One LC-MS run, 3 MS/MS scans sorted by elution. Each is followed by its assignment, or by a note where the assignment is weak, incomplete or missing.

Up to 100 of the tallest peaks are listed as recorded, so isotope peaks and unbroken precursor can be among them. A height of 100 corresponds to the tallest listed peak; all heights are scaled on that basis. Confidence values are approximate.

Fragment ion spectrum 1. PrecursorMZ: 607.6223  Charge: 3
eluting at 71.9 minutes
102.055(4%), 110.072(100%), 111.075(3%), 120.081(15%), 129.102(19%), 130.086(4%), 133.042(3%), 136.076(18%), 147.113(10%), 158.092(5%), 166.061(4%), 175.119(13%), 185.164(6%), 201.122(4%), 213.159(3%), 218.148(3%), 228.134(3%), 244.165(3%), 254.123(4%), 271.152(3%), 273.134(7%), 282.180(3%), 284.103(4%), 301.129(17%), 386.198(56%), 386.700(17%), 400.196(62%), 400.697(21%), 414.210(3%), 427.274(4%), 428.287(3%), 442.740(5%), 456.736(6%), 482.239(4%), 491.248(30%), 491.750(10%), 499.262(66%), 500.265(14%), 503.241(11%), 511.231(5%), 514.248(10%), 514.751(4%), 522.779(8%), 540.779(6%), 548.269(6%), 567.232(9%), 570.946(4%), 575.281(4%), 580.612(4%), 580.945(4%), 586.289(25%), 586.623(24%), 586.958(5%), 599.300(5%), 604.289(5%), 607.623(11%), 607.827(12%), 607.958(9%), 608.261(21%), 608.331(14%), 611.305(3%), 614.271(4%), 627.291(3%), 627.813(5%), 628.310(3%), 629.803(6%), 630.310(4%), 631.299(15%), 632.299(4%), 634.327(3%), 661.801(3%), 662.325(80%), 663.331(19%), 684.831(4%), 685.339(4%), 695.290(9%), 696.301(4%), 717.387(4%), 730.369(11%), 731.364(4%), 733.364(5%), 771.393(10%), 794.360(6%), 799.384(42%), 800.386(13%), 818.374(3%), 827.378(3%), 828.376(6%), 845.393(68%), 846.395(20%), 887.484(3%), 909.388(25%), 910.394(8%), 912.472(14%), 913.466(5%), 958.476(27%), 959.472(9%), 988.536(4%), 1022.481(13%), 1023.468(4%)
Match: NRLDYHIS[Formyl]VQNM[Oxidation]MR
Probability: 0.50
Other candidates: NRLDYHIS[Formyl]VQNMM[Oxidation]R (0.35)
Fragment ions (top candidate): 110.072 -> imm. H, 662.325 -> b5, 845.393 -> y13-NH3²⁺, 499.262 -> b4, 400.196 -> b6²⁺, 799.384 -> b6, 958.476 -> y8-CH4SO, 909.388 -> y7, 586.289 -> precursor-CH4SO³⁺, 586.623 -> precursor-CH4SO³⁺ iso1, 400.697 -> b6²⁺ iso1, 663.331 -> b5 iso1, 136.076 -> imm. Y, 301.129 -> int(YH), 631.299 -> y5-CH4SO, 912.472 -> b7, 500.265 -> b4 iso1, 800.386 -> b6 iso1, 175.119 -> y1, 1022.481 -> y8, 730.369 -> y6-CH4SO, 503.241 -> y4-CH4SO, 607.623 -> precursor³⁺, 514.248 -> b8²⁺, 771.393 -> a6, 607.958 -> precursor³⁺ iso1, 959.472 -> y8-CH4SO iso1, 567.232 -> y4, 695.290 -> y5, 910.394 -> y7 iso1, 273.134 -> int(YH-CO), 629.803 -> y10-CH4SO²⁺, 794.360 -> y6, 456.736 -> b7²⁺, 586.958 -> precursor-CH4SO³⁺ iso2, 627.813 -> b10²⁺, 158.092 -> y1-NH3, 514.751 -> b8²⁺ iso1, 630.310 -> y10-CH4SO²⁺ iso1, 684.831 -> b11²⁺, 254.123 -> b2-NH3, 482.239 -> b4-NH3, 632.299 -> y5-CH4SO iso1, 271.152 -> b2, 111.075 -> imm. H iso1, 661.801 -> y10²⁺, 634.327 -> a5, 228.134 -> int(VQ), 414.210 -> int(YHI), 628.310 -> b10²⁺ iso1

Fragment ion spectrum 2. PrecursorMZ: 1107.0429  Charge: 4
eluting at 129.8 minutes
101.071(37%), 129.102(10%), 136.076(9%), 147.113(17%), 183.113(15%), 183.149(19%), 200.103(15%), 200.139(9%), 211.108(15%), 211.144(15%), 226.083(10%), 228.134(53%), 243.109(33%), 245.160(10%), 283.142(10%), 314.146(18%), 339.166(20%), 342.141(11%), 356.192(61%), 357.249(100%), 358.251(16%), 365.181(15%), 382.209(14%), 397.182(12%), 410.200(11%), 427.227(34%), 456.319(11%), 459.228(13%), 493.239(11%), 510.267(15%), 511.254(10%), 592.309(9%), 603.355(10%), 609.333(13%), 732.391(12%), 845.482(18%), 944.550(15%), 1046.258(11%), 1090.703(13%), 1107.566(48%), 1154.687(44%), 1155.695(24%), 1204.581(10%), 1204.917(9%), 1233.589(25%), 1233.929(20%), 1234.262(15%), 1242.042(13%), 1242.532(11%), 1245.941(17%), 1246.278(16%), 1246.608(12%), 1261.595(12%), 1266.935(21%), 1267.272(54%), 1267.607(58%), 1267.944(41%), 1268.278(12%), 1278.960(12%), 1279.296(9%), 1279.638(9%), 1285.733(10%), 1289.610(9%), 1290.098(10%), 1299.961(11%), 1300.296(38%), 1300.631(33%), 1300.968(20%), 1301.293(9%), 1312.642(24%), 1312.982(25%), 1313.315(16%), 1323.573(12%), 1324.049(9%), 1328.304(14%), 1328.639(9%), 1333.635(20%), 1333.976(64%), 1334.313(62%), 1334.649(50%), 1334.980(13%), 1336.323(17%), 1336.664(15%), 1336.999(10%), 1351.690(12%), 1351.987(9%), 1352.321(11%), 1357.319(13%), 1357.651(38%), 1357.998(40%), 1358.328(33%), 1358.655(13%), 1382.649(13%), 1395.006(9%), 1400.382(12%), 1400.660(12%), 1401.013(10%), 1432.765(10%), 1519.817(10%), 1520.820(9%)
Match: LNQATVTSNRPGLFYGQC[Carbamidomethyl]SEIC[Propionamide]GSNHSFMPIVLEM[Oxidation]VPLK
Probability: 0.65
Fragment ions: 357.249 -> y3, 1333.976 -> y35³⁺ iso1, 1334.313 -> y35³⁺ iso2, 356.192 -> b3, 1267.607 -> y33³⁺ iso2, 1267.272 -> y33³⁺ iso1, 228.134 -> b2, 1334.649 -> y35³⁺ iso3, 1154.687 -> y10, 1267.944 -> y33³⁺ iso3, 1357.651 -> y36³⁺ iso1, 1300.296 -> y34³⁺ iso1, 101.071 -> imm. Q, 427.227 -> b4, 243.109 -> int(NQ), 1300.631 -> y34³⁺ iso2, 1155.695 -> y10 iso1, 1266.935 -> y33³⁺, 1300.968 -> y34³⁺ iso3, 339.166 -> b3-NH3, 1333.635 -> y35³⁺, 183.149 -> int(PI-CO), 845.482 -> y7, 314.146 -> int(NQA), 147.113 -> y1, 358.251 -> y3 iso1, 200.103 -> int(QA), 944.550 -> y8, 510.267 -> b5-H2O, 211.144 -> int(PI), 211.108 -> b2-NH3, 609.333 -> b6-H2O, 1357.319 -> y36³⁺, 459.228 -> int(TSNR), 732.391 -> y6, 456.319 -> y4, 410.200 -> b4-NH3, 1299.961 -> y34³⁺, 1432.765 -> y12, 1519.817 -> y13, 603.355 -> y5, 1285.733 -> y11, 511.254 -> b5-NH3, 129.102 -> y1-H2O, 1520.820 -> y13 iso1, 1289.610 -> y22²⁺, 136.076 -> imm. Y, 200.139 -> a2

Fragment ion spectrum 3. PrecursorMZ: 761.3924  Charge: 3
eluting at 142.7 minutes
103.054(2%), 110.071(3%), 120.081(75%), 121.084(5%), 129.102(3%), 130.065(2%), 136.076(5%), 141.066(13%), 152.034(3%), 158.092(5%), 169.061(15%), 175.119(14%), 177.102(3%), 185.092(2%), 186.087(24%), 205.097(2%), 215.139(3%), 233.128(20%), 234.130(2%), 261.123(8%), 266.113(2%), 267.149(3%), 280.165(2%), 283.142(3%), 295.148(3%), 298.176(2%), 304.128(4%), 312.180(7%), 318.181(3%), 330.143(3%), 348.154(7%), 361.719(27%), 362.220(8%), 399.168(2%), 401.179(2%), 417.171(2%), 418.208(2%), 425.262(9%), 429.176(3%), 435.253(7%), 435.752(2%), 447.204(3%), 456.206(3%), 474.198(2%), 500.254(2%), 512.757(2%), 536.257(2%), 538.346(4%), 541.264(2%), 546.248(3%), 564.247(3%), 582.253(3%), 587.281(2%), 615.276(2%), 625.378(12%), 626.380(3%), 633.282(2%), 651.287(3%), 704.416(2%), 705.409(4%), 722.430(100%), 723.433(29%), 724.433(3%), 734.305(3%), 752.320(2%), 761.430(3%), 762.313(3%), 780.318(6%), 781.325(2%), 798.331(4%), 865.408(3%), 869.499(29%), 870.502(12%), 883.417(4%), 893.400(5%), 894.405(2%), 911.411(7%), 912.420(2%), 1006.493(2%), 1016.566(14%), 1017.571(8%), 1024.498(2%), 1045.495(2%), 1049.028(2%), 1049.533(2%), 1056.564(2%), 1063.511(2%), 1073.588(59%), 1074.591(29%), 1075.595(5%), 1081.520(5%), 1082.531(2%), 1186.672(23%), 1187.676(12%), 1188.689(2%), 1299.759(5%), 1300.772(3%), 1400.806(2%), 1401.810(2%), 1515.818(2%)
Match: ANPYSS[Formyl]FSTLLGFFPSIIHR
Probability: 0.45
Other candidates: ANPYSSFS[Formyl]TLLGFFPSIIHR (0.20); ANPYS[Formyl]SFSTLLGFFPSIIHR (0.20)
Fragment ions (top candidate): 722.430 -> y6, 120.081 -> imm. F, 1073.588 -> y9, 869.499 -> y7, 723.433 -> y6 iso1, 1074.591 -> y9 iso1, 361.719 -> y6²⁺, 186.087 -> b2, 1186.672 -> y10, 233.128 -> int(PY-CO), 169.061 -> b2-NH3, 1016.566 -> y8, 175.119 -> y1, 1187.676 -> y10 iso1, 870.502 -> y7 iso1, 625.378 -> y5, 425.262 -> y3, 261.123 -> int(PY), 1017.571 -> y8 iso1, 362.220 -> y6²⁺ iso1, 435.253 -> y7²⁺, 348.154 -> int(PYS), 312.180 -> y2, 158.092 -> a2, 1075.595 -> y9 iso2, 136.076 -> imm. Y, 121.084 -> imm. F iso1, 1299.759 -> y11, 538.346 -> y4, 705.409 -> y6-NH3, 626.380 -> y5 iso1, 724.433 -> y6 iso2, 330.143 -> int(PYS-H2O), 283.142 -> b3, 318.181 -> int(LGF), 429.176 -> b4-NH3, 177.102 -> int(GF-CO), 1300.772 -> y11 iso1, 215.139 -> int(TL), 110.071 -> imm. H, 295.148 -> y2-NH3, 185.092 -> int(PS), 435.752 -> y7²⁺ iso1, 1056.564 -> y9-NH3, 1188.689 -> y10 iso2, 205.097 -> int(GF), 1401.810 -> y12 iso1, 704.416 -> y6-H2O, 1400.806 -> y12, 266.113 -> b3-NH3, 234.130 -> int(PY-CO) iso1, 298.176 -> int(PSI), 280.165 -> int(PSI-H2O)

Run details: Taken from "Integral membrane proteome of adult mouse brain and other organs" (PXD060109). The biological source of the sample is Mus musculus. Proteins were subjected to digestion with trypsin.